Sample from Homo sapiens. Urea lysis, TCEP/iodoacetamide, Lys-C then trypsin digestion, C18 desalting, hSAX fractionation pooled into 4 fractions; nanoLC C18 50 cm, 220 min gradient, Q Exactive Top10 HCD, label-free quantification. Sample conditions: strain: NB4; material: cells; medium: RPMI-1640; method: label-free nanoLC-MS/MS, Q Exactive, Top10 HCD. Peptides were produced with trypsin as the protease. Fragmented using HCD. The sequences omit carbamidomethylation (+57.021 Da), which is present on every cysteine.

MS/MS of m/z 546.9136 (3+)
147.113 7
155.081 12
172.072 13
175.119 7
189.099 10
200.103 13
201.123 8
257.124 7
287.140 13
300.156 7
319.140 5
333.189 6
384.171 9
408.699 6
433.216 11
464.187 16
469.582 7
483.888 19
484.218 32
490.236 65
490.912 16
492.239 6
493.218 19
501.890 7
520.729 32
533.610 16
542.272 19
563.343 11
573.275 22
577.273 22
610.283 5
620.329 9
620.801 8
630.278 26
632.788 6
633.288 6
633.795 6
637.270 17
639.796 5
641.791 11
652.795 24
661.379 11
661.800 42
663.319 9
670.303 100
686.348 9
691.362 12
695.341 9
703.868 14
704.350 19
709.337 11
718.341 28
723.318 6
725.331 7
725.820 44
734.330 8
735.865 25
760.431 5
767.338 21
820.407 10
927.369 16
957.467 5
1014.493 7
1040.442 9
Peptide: (+43.01)-GAQGEILCHHCTGR
Est. probability: 0.99
Modifications: carbamylation on the N-terminus; Elemental formula: C64H103N25O22S2; Error: +2.4 ppm; Explained intensity: 42%; Source protein: GATA zinc finger domain-containing protein 1 (GATAD1, Q8WUU5); Residues: 23-36; Protein's organism: Homo sapiens; Order not fixed by the main ion series: G1-A2, T12-G13
Identified fragments:
b2 172.072
y1 175.119
int(AQ) 200.103
int(AQG) 257.124
int(GEI) 300.156
y3 333.189
y6^2 384.171
y7^2 464.187
y4 493.218
y8^2 520.729
y9^2 577.273
y5 630.278
y10-H2O^2 632.788
y10-H2O^2 13C 633.288
y10-H2O^2 13C2 633.795
y10^2 641.791
y11^2 670.303
b7-NH3 695.341
y12-H2O^2 725.331
y12-NH3^2 725.820
y12^2 734.330
y6 767.338
y7 927.369
y8 1040.442